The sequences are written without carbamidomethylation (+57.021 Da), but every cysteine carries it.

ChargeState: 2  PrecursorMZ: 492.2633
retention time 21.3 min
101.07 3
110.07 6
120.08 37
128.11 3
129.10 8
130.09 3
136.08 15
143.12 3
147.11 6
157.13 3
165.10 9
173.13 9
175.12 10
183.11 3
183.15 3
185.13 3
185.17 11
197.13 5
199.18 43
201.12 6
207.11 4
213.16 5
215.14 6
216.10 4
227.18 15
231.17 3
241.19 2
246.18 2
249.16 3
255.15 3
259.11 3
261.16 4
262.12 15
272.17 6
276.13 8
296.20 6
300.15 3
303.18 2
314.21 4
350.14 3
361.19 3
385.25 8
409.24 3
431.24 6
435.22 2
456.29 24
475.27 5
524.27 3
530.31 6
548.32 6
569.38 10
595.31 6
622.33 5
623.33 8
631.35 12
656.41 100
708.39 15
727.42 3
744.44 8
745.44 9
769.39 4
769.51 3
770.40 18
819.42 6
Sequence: FQLADYVK
Certainty: 0.99
Competing matches: none
Modifications: none
Mass error: -0.3 ppm
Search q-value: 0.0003
Organism: Vibrio cholerae
Order not shown by the fragments: F1-Q2
Assigned peaks:
101.07 3 [imm. Q]
110.07 6 [?]
120.08 37 [imm. F]
128.11 3 [?]
129.10 8 [y(1)-H2O+]
130.09 3 [y(1)-NH3+]
136.08 15 [imm. Y]
143.12 3 [?]
147.11 6 [y(1)+]
157.13 3 [?]
165.10 9 [?]
173.13 9 [?]
175.12 10 [?]
183.11 3 [?]
183.15 3 [?]
185.13 3 [?]
185.17 11 [?]
197.13 5 [?]
199.18 43 [?]
201.12 6 [?]
207.11 4 [?]
213.16 5 [?]
215.14 6 [?]
216.10 4 [?]
227.18 15 [?]
231.17 3 [?]
241.19 2 [?]
246.18 2 [y(2)+]
249.16 3 [?]
255.15 3 [?]
259.11 3 [b(2)-NH3+]
261.16 4 [?]
262.12 15 [?]
272.17 6 [?]
276.13 8 [b(2)+]
296.20 6 [?]
300.15 3 [?]
303.18 2 [?]
314.21 4 [?]
350.14 3 [?]
361.19 3 [?]
385.25 8 [?]
409.24 3 [y(3)+]
431.24 6 [?]
435.22 2 [?]
456.29 24 [?]
475.27 5 [?]
524.27 3 [y(4)+]
530.31 6 [?]
548.32 6 [?]
569.38 10 [?]
595.31 6 [y(5)+]
622.33 5 [?]
623.33 8 [?]
631.35 12 [?]
656.41 100 [?]
708.39 15 [y(6)+]
727.42 3 [?]
744.44 8 [?]
745.44 9 [?]
769.39 4 [?]
769.51 3 [?]
770.40 18 [?]
819.42 6 [y(7)-NH3+]

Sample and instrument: The sample was obtained from Vibrio cholerae O1 biovar El Tor str. N16961. Digestion was done with trypsin. The data come from Orbitrap Fusion Lumos.